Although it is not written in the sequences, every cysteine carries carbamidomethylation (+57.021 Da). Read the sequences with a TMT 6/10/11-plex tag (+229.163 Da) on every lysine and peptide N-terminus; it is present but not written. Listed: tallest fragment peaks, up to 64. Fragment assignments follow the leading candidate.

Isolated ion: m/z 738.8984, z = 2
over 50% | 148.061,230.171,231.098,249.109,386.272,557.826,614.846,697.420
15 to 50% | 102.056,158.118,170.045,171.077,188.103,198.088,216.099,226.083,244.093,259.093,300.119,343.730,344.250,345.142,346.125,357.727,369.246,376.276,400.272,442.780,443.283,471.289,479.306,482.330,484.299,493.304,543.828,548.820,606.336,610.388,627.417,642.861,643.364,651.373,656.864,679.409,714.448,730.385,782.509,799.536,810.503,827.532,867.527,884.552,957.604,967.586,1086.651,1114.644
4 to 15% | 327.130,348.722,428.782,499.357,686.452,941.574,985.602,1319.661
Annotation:
- y1, 148.061
- y2, 249.109
- b1, 386.272
- b2, 499.357
- b3, 627.417
- b4, 714.448
- b5, 827.532
- b6, 884.552
- b6^2, 442.780
- b7, 985.602
- b7^2, 493.304
- b8, 1114.644
- b8^2, 557.826
- b9^2, 614.846
- y2-H2O, 231.098
- y3-H2O, 345.142
- y3-NH3, 346.125
- b2-NH3, 482.330
- b3-NH3, 610.388
- b4-NH3, 697.420
- b5-NH3, 810.503
- b6-NH3, 867.527
- b7-H2O, 967.586
- b7-H2O^2, 484.299
- b8-H2O^2, 548.820
- b9-NH3^2, 606.336
- b10-NH3^2, 656.864
- a4, 686.452
- a5, 799.536
- a7, 957.604
- a8, 1086.651
- prec-NH3^2, 730.385
- internal QS-CO, 188.103
- internal QS-H2O, 198.088
- internal QS, 216.099
- internal EN-H2O, 226.083
- internal EN, 244.093
- immonium E, 102.056
- tag ion, 230.171
- b6^2 M+1, 443.283
Potential peptides:
1) RLQSIGTENTE (99%)
Modified residues: only the fixed ones | Mass error: +2.7 ppm | Measured neutral mass: 1475.782 Da | Specificity: one end was not made by the enzyme | Residues the ladder does not order: none

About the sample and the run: Derived from Mus musculus. Sample details: strain: C57BL/6 background; material: tibialis anterior muscle; health: mixed: healthy and Duchenne muscular dystrophy models; time: 80 weeks of age; multiplexed genotypes: wild type, mdx, mdx52 (3 mice each); fraction: IEF fraction 61. The protease used was trypsin. Mass spectrometer: Q Exactive. Fragmentation method: HCD.